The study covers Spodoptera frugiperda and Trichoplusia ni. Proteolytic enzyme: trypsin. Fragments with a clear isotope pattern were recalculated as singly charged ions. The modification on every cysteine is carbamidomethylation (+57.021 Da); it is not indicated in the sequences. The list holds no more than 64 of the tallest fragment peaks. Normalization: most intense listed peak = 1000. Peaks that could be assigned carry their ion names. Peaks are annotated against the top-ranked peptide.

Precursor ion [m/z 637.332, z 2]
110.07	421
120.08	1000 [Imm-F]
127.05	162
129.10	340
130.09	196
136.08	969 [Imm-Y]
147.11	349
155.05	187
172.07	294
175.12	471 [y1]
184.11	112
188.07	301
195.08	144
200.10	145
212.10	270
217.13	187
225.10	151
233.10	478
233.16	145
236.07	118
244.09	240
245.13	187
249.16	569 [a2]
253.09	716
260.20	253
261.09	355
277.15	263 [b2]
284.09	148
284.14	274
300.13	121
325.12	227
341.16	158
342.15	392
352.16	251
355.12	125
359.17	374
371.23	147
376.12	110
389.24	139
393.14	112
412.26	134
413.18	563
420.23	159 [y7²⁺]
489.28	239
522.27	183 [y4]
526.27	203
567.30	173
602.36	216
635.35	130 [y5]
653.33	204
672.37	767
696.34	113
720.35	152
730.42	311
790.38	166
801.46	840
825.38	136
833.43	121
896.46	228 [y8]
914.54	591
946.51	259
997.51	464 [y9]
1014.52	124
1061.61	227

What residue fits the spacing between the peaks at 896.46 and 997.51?
The gap is 101.05, which matches threonine (T), residue mass 101.05.

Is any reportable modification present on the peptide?
No, there is none to report.

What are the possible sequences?
LYTGGFISYPR [almost certain, 99%]

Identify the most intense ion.
The peak at m/z 120.08 is Imm-F: the immonium ion of phenylalanine.

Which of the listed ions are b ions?
b2.

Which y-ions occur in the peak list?
y1, y4, y5, y7, y8 and y9.